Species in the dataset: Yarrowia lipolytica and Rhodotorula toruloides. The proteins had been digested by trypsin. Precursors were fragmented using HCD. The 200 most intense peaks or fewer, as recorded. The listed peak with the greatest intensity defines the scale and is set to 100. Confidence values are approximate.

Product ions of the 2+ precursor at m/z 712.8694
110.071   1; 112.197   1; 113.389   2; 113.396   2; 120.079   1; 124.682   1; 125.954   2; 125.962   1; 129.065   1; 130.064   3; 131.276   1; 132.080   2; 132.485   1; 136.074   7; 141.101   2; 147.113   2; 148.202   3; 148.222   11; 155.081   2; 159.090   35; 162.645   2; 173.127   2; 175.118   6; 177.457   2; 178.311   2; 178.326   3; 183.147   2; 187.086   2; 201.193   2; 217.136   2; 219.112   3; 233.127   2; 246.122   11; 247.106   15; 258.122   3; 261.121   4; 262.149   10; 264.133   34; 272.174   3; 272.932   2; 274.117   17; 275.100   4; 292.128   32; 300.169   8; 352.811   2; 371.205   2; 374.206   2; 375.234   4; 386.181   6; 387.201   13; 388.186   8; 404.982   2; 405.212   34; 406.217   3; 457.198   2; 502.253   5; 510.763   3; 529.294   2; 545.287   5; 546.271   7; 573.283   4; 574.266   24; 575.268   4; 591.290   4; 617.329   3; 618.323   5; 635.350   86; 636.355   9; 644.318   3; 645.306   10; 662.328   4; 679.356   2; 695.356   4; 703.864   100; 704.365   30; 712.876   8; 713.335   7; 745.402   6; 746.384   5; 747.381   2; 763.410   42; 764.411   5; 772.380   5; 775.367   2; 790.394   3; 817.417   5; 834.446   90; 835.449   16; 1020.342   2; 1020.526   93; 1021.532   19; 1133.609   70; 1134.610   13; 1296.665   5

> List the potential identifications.
QYLWAQPYISR
Reliability: high, 99%

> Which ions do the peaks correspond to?
136.074 Y immonium; 159.090 W immonium; 175.118 y1; 233.127 PY-CO internal; 258.122 WA internal; 261.121 PY internal; 262.149 y2; 264.133 a2; 272.174 LW-CO internal; 274.117 b2-H2O; 275.100 b2-NH3; 292.128 b2; 300.169 LW internal; 371.205 LWA internal; 374.206 PYI internal; 375.234 y3; 386.181 WAQ internal; 387.201 b3-H2O; 388.186 b3-NH3; 405.212 b3; 406.217 b3 isotope; 502.253 y8-NH3++; 510.763 y8++; 573.283 b4-H2O; 574.266 b4-NH3; 575.268 b4-NH3 isotope; 591.290 b4; 617.329 y5-H2O; 618.323 y5-NH3; 635.350 y5; 636.355 y5 isotope; 644.318 b5-H2O; 645.306 b5-NH3; 662.328 b5; 703.864 parent-H2O++; 704.365 parent-H2O++ isotope; 745.402 y6-H2O; 746.384 y6-NH3; 747.381 y6-NH3 isotope; 763.410 y6; 764.411 y6 isotope; 772.380 b6-H2O; 790.394 b6; 817.417 y7-NH3; 834.446 y7; 835.449 y7 isotope; 1020.526 y8; 1021.532 y8 isotope; 1133.609 y9; 1134.610 y9 isotope; 1296.665 y10

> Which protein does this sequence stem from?
Uncharacterized protein (Rt10032_c08g3497, A0A511KGI1, Rhodotorula toruloides), residues 1039 to 1049; the same sequence is also encoded elsewhere (other genes: 2).

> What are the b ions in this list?
b2, b3, b4, b5 and b6.

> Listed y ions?
y1, y2, y3, y5, y6, y7, y8, y9 and y10.